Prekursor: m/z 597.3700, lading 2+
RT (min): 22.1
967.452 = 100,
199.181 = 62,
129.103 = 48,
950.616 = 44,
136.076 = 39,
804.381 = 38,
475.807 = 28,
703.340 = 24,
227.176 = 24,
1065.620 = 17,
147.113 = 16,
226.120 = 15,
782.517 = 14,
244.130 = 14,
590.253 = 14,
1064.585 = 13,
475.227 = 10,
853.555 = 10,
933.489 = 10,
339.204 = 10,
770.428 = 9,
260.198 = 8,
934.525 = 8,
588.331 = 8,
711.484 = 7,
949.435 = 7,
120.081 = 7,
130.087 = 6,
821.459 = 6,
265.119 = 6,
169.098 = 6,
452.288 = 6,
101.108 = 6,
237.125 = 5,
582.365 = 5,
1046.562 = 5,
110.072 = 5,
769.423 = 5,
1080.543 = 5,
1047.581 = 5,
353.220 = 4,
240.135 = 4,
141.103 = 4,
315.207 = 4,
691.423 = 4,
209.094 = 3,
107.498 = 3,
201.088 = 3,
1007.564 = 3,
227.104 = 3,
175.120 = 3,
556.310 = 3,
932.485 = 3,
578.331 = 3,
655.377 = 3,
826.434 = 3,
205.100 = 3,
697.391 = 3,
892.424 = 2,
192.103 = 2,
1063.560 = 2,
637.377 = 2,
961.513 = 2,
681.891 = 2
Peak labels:
* 147.113 = y(1)
* 260.198 = y(2)
* 711.484 = y(6)
* 782.517 = y(7)
* 853.555 = y(8)
* 950.616 = y(9)
* 475.807 = y(9)^2
* 244.130 = b(2)
* 821.459 = b(8)
* 129.103 = y(1)-H2O
* 130.087 = y(1)-NH3
* 226.120 = b(2)-H2O
* 227.104 = b(2)-NH3
* 578.331 = b(6)-H2O
* 101.108 = a(1)
* 240.135 = PAA internal
* 339.204 = LPQ internal
* 353.220 = PAAL internal
* 452.288 = LPQI internal
Leading candidate: KDPAALPQIIK
Confidence: 0.99
Mods: none
Calculated mass: 1192.7180 Da
Bonds covered: 7 of 10
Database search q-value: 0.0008
Protein match: Acetolactate synthase (SAMN02745219_01101, A0A1M6E5D1)
Residues: 131-141
Precursor neutral mass: 1192.725 Da
Peptide ends: one end was not made by the enzyme

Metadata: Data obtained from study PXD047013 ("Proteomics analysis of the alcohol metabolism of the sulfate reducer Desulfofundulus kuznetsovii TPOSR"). Sample source (organism): Desulfofundulus sp. TPOSR. Experimental condition: strain: TPOSR (DSM 110707); genome: GCF_011393055.1; material: cells; treatment: lactate (20 mM) as electron donor; time: mid-exponential phase. The digesting enzyme was trypsin. Precursors were fragmented using HCD; instrument: Orbitrap Exploris 480.